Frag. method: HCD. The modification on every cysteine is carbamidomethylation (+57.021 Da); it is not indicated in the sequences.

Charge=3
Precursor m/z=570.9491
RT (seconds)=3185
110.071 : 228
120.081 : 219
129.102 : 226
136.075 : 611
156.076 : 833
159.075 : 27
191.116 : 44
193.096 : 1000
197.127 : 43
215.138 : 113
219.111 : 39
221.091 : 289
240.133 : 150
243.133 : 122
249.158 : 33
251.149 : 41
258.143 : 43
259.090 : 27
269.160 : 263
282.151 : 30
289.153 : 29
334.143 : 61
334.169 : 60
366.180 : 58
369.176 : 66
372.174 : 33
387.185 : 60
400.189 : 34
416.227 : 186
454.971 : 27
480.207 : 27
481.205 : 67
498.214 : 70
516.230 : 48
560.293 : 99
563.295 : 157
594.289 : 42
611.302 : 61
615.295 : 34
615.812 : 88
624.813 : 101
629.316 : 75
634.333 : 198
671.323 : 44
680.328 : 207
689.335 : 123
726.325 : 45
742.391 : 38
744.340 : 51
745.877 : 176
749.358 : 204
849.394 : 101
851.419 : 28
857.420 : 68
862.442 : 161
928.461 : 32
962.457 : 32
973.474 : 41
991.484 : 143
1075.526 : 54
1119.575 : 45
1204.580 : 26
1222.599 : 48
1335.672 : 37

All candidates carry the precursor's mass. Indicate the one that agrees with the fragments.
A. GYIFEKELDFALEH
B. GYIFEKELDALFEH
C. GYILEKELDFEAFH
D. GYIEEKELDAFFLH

Answer: D

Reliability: high
Assignments: 156.076 y1, 269.160 y2, 416.227 y3, 563.295 y4, 282.151 y4^2, 634.333 y5, 749.358 y6, 862.442 y7, 991.484 y8, 1119.575 y9, 560.293 y9^2, 624.813 y10^2, 689.335 y11^2, 745.877 y12^2, 221.091 b2, 849.394 b7, 251.149 y2-H2O, 366.180 y6-H2O^2, 973.474 y8-H2O, 615.812 y10-H2O^2, 680.328 y11-H2O^2, 193.096 a2, 191.116 int(AF-CO), 215.138 int(IE-CO), 219.111 int(AF), 240.133 int(EK-H2O), 243.133 int(IE), 258.143 int(EK), 259.090 int(EE), 369.176 int(EEK-H2O), 372.174 int(IEE), 387.185 int(EEK), 481.205 int(DAFF), 516.230 int(EEKE), 110.071 imm. H, 120.081 imm. F, 136.075 imm. Y